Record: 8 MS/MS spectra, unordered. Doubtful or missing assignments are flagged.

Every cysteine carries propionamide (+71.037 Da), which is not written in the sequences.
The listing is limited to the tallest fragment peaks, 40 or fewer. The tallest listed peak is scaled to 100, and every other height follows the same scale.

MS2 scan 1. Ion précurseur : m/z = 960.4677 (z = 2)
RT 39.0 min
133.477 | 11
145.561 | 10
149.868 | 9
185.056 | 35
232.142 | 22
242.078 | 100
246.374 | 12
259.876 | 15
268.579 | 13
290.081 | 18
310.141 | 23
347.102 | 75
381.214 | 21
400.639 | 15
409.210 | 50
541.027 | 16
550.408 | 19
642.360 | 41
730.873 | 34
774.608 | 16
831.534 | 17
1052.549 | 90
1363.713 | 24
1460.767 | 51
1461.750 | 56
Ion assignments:
mz,ion
232.142,y2
290.081,b2
310.141,internal PPD
347.102,b3
409.210,internal PPDV
642.360,y6
730.873,y14²⁺
1052.549,y10
1363.713,y13
1460.767,y14
Possible sequences:
1) DCGLPPDVPNAQPALEGR, 0.90

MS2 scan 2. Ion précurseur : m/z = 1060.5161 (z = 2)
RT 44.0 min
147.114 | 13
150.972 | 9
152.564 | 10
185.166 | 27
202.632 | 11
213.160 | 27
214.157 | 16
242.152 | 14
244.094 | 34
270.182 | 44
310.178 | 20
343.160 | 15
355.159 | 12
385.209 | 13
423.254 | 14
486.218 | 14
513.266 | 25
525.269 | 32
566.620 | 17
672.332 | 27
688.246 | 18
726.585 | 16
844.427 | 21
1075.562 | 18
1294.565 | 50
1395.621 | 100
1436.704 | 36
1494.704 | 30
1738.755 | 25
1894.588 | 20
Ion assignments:
mz,ion
147.114,y1
185.166,a2
213.160,b2
244.094,internal DQ
270.182,b3
310.178,y2
385.209,internal VGLD
525.269,y5
672.332,y6
844.427,y8
1294.565,y12
1395.621,y13
1494.704,y14
Possible sequences:
1) IVGLDQVTGM[+31.9898]TETAFGSAYK, 0.85
2) other, 0.15

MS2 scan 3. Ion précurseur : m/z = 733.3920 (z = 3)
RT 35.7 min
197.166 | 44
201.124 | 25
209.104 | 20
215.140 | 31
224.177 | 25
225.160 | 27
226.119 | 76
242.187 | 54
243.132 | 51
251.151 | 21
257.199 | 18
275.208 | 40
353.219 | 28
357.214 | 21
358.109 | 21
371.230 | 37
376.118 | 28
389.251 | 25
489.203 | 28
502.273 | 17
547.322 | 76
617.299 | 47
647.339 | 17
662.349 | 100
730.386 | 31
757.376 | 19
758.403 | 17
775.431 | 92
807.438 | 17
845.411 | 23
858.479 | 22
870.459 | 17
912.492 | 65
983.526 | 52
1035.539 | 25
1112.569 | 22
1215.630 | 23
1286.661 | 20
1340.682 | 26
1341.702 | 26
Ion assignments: none made
Possible sequences: no confident match

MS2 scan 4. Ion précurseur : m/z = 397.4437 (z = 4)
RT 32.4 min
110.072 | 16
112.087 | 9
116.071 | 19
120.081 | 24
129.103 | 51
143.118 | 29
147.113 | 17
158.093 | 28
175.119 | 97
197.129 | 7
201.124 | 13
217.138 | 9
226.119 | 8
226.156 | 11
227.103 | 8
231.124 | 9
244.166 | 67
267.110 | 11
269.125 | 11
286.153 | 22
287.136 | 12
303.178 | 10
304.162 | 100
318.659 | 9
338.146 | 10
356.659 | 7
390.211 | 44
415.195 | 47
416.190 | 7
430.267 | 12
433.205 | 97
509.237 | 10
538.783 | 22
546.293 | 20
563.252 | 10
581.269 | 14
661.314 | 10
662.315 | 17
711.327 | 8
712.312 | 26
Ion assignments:
mz,ion
110.072,imm(H)
112.087,imm(R-NH3)
158.093,y1-NH3
175.119,y1
226.119,b2-H2O
227.103,b2-NH3
267.110,internal HE
286.153,y2-H2O
287.136,y2-NH3
304.162,y2
338.146,internal HEA
356.659,b6²⁺
415.195,y3-H2O
433.205,y3
546.293,y4
563.252,b5-H2O
581.269,b5
661.314,y5
712.312,b6
Possible sequences:
1) N[+0.9840]KHEAMITDLEER, 0.90

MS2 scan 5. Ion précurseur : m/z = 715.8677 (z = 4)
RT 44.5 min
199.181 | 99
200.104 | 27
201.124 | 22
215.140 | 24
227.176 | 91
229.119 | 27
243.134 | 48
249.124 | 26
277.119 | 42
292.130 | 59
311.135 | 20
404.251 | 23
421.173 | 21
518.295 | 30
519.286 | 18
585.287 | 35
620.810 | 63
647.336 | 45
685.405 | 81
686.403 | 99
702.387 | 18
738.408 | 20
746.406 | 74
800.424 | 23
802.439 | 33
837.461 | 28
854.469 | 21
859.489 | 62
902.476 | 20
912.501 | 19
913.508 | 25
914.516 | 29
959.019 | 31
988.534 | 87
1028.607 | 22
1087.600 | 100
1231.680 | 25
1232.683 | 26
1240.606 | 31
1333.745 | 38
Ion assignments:
mz,ion
292.130,b3
404.251,y3
421.173,b4
518.295,y4
647.336,y5
746.406,y6
859.489,y7
988.534,y8
1087.600,y9
Possible sequences:
1) SGFEPASLKEEVGEEAIVELVENGK[+72.0211]K, 0.40
2) other, 0.60

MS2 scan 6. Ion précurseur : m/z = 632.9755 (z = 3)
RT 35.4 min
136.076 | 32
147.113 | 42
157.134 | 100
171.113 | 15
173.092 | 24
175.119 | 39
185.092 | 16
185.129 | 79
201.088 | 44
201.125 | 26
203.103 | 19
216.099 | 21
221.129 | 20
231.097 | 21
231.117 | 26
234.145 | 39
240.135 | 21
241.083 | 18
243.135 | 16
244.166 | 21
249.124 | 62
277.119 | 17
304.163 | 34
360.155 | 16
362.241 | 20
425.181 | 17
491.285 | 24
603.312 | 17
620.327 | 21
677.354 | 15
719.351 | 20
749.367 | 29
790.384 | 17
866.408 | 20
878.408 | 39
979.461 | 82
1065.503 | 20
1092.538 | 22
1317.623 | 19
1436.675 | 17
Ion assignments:
mz,ion
147.113,y1
157.134,a2
173.092,internal AE-CO
185.129,b2
201.088,internal AE
203.103,internal TT[+27.9949]-CO
221.129,internal FT-CO
231.097,internal TT[+27.9949]
234.145,y2
249.124,internal FT
277.119,internal EF
362.241,y3
491.285,y4
620.327,y5
749.367,y6
878.408,y7
979.461,y8
1092.538,y9
1317.623,y11-H2O
1436.675,y12
Possible sequences:
1) IAEFTT[+27.9949]NLTEEEEKSK, 0.45
2) IAEFT[+27.9949]TNLTEEEEKSK, 0.40
3) other, 0.15
The peaks do not settle the modification site.

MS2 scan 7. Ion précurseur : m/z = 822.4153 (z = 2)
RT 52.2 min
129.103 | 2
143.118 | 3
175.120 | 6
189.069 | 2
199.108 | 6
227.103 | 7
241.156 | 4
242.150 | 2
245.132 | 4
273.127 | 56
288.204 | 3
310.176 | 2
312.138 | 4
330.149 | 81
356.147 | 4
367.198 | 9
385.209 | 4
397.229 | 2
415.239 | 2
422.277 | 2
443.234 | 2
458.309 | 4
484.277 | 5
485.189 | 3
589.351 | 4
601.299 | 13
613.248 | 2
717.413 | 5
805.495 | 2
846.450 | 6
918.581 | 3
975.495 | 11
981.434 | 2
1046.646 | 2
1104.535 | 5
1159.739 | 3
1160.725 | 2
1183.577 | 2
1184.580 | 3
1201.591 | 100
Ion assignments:
mz,ion
175.120,y1
189.069,internal MG
199.108,internal PE-CO
227.103,internal PE
245.132,a2
273.127,b2
288.204,y2
312.138,b3-H2O
330.149,b3
356.147,internal PEE
415.239,a4
443.234,b4
458.309,y4
485.189,internal PEEE
589.351,y5
601.299,y10²⁺
613.248,internal PEEEQ
717.413,y6
846.450,y7
975.495,y8
1104.535,y9
1183.577,y10-H2O
1201.591,y10
Possible sequences:
1) [+27.9949]-IMGIPEEEQMGLLR, 0.85
2) other, 0.15

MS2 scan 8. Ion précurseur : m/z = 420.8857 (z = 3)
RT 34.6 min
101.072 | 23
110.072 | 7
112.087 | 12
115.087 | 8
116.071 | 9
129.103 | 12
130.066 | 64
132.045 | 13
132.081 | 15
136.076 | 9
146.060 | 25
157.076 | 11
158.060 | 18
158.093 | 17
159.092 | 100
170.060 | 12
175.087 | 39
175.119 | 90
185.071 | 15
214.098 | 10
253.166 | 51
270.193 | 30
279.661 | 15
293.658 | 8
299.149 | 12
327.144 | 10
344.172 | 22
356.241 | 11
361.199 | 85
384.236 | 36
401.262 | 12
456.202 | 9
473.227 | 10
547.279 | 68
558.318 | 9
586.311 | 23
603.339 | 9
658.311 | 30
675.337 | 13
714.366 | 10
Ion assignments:
mz,ion
101.072,imm(Q)
112.087,imm(R-NH3)
158.093,y1-NH3
159.092,imm(W)
175.119,y1
253.166,b2-NH3
270.193,b2
293.658,b4²⁺
344.172,y2-NH3
356.241,a3
361.199,y2
384.236,b3
473.227,internal RNW[+15.9949]
547.279,y3
558.318,a4
586.311,b4
658.311,y4-NH3
675.337,y4
714.366,b5
Possible sequences:
1) LRNW[+15.9949]QWWR, 0.90

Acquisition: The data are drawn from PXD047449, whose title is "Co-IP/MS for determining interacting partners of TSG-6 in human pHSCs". The specimen is from Homo sapiens. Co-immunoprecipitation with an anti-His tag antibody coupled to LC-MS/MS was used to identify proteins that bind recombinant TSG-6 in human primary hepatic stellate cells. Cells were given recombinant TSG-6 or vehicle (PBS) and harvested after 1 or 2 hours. Sample details: material: primary hepatic stellate cells; treatment: vehicle (PBS); time: 1 h; extract: anti-His tag co-immunoprecipitation. Proteins were subjected to digestion with trypsin. Fragment spectra were generated by HCD and measured on Orbitrap Fusion.